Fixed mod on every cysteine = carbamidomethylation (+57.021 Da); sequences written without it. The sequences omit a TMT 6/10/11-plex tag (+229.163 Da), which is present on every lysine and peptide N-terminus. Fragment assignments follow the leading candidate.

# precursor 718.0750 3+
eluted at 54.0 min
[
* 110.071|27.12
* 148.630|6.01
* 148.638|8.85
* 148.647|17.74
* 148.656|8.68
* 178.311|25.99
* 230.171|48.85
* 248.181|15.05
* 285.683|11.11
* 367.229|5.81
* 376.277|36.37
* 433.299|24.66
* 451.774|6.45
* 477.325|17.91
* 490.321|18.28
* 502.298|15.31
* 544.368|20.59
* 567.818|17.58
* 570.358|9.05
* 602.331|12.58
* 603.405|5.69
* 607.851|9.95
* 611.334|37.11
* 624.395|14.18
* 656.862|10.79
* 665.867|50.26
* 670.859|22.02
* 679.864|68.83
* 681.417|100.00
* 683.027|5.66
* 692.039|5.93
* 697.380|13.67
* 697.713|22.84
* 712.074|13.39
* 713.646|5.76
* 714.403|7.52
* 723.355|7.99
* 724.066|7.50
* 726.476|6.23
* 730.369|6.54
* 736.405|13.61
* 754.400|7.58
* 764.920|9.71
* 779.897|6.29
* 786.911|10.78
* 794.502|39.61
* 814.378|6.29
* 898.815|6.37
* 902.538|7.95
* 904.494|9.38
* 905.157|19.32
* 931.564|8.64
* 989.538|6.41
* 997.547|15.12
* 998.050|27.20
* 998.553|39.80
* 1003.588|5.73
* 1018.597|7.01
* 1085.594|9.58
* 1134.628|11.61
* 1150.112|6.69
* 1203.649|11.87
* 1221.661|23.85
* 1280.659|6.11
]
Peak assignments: y1 +K = 376.28 | y2 +T = 477.33 | y3 +F = 624.40 | y4 +G = 681.42 | y5 +I = 794.50 | y6 +H = 931.56 | y7 +S = 1018.60 | b4 = 902.54 | b4++ = 451.77 | b5 +T = 1003.59 | b5++ = 502.30 | b6 +M = 1134.63 | b6++ = 567.82 | b7 +S = 1221.66 | b7++ = 611.33 | b8++ +H = 679.86 | b9++ +I = 736.41 | b10++ +G = 764.92 | b7-H2O = 1203.65 | b7-H2O++ = 602.33 | b8-H2O++ = 670.86 | parent-H2O+++ = 712.07 | H immonium = 110.07 | whole tag = 230.17
Rank 1: KGEETMSHIGFTK
Probability: 99%
Competing matches: nothing close
Mods: only the fixed ones | Chemical formula: C87[13C]12H161N20[15N]3O27S | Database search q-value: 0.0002 | Order not fixed by the main ion series: K1-E4

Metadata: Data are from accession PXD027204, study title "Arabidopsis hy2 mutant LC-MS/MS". The sample originates from Arabidopsis thaliana. Sample conditions: strain: Col-4; material: seedlings; genotype: wild type; medium: half-strength Murashige and Skoog, 1% sucrose, agar; fraction: 5. The enzyme used for digestion was trypsin. Measured on Orbitrap Fusion Lumos (HCD).